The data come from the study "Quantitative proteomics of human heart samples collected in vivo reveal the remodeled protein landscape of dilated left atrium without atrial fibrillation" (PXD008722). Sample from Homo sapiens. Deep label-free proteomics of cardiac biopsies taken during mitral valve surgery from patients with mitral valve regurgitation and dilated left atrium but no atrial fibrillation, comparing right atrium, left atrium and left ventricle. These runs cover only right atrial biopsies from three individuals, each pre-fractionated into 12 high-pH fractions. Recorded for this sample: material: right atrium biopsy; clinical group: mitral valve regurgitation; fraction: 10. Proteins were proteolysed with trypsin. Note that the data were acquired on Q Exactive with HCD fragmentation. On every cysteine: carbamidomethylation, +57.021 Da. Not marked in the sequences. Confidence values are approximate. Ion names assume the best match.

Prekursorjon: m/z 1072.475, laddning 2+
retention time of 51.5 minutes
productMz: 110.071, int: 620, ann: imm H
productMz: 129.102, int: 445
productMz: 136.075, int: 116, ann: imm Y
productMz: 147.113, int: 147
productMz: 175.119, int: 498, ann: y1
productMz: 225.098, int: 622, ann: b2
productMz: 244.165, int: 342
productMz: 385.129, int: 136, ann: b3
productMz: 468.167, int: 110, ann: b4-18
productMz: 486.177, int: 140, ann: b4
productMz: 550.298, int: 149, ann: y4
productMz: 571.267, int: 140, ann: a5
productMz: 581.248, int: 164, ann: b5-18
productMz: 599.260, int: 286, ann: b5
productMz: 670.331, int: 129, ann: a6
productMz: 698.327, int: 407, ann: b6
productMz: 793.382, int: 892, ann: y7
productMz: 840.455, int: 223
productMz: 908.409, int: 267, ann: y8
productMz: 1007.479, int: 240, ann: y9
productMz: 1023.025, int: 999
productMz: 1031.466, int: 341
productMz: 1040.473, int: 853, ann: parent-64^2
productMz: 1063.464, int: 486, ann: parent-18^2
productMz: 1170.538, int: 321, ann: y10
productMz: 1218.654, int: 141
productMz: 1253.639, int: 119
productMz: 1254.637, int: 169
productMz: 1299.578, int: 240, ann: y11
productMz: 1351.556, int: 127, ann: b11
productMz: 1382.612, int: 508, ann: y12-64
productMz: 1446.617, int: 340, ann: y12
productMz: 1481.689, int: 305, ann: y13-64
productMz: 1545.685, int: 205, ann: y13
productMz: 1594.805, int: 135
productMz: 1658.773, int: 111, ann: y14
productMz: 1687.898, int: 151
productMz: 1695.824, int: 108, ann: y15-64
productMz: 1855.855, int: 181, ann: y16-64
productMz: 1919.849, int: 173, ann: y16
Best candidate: HSCTLVM[Oxidation]EYVDGGELFDR
Chance of being right: 99%
PTMs: oxidation on M7; Matched intensity: 73%; Bonds covered: 12 of 17; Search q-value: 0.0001; Protein match: Myosin light chain kinase 3 (MYLK3, Q32MK0)